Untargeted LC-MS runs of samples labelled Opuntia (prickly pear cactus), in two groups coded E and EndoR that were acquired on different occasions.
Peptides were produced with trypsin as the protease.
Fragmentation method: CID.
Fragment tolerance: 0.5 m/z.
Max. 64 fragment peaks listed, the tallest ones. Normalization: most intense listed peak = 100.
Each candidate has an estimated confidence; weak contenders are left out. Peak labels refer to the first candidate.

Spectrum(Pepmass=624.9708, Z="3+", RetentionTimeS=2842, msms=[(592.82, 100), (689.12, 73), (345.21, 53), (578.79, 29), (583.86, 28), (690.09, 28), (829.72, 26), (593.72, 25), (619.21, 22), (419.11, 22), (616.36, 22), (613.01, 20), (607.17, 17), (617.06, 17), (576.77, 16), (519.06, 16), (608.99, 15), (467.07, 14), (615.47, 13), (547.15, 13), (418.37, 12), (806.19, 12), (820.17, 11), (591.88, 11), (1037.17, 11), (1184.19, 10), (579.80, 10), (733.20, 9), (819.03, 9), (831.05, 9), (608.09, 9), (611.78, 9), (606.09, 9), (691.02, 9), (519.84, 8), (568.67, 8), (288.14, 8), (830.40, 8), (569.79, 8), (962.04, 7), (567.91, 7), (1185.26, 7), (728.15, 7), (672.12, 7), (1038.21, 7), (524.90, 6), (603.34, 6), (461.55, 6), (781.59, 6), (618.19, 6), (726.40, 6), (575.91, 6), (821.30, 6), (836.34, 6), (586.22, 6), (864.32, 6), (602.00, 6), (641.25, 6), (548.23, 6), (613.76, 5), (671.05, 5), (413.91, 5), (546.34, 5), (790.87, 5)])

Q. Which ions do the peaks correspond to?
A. y6 at 591.88, y7 +P at 689.12, y7 2+ at 345.21, b9 2+ at 461.55, b10 +D at 1037.17, b10 2+ at 519.06, b11 +F at 1184.19, b11 2+ at 592.82, b12 2+ +P at 641.25, b14 2+ +SS at 728.15, b16 2+ +GV at 806.19, y7-H2O at 671.05, y7-NH3 at 672.12, y9-H2O 2+ at 467.07, b11-H2O 2+ at 583.86, y7 13C at 690.09, b10 13C at 1038.21, b11 13C at 1185.26

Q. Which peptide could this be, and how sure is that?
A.
1. ALAHVLDSDDFPSSGVDK, firm

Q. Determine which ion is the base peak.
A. What appears at m/z 592.82 is b11 2+, namely the first 11 residues (ALAHVLDSDDF), charge 2+.

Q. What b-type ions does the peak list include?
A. b9, b10, b11, b12, b14 and b16.

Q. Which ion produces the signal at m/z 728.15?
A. The peak at m/z 728.15 comes from b14 2+, that is, the first 14 residues (ALAHVLDSDDFPSS), charge 2+.

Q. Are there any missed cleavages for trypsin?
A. Missed sites: 0.